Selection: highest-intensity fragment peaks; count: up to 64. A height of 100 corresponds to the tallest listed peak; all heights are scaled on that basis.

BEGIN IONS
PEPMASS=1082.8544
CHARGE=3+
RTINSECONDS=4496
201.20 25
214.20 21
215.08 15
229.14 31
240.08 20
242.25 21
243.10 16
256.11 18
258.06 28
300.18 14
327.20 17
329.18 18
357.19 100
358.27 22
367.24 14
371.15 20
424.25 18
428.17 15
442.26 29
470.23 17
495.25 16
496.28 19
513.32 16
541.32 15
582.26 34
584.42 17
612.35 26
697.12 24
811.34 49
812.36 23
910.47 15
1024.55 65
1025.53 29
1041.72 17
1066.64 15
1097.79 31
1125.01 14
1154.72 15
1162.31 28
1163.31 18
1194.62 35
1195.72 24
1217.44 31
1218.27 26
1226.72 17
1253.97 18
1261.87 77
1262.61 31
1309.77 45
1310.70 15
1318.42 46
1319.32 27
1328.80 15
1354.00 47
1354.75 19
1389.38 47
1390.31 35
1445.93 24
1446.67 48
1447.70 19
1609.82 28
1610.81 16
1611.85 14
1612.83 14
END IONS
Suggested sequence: VEQIAAIAQELNELDYHDAVNVNDRC[Trioxidation]QK (85%) or none of these (15%)
Formula: C135H216N40O51S
Error: +4.8 ppm
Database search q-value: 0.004
From protein: Alpha-actinin-2 (ACTN2, P35609)
Stretches of unproven order: V1-E2, A8-Q9, L11-D15, H17-D18, A19-V20, N23-D24, R25-K28
Annotation:
mz,ion
582.26,y(4)
811.34,y(6) +ND
910.47,y(7) +V
1024.55,y(8) +N
1194.62,y(10) +AV
1446.67,y(12) +HD
1609.82,y(13) +Y
1097.79,y(18)++
1162.31,y(19)++ +E
1261.87,y(21)++ +AQ
1318.42,y(22)++ +I
1354.00,y(23)++ +A
1389.38,y(24)++ +A
1445.93,y(25)++ +I
229.14,b(2) +VE
357.19,b(3) +Q
470.23,b(4) +I
541.32,b(5) +A
612.35,b(6) +A
1262.61,b(12)-H2O
201.20,a(2)
329.18,a(3)
442.26,a(4)
358.27,b(3) isotope
812.36,y(6) isotope
1025.53,y(8) isotope
1195.72,y(10) isotope
1447.70,y(12) isotope
1610.81,y(13) isotope

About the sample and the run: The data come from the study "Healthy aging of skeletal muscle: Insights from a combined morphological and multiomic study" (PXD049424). The material is from Homo sapiens. Sample conditions: material: skeletal muscle biopsy; clinical group: healthy (no neuromuscular disorder); extract: whole tissue protein lysate, tryptic digest. The sample was digested using trypsin. Fragment spectra were generated by HCD and measured on Orbitrap Fusion Lumos. Expect fragment mass errors of up to 0.5 m/z.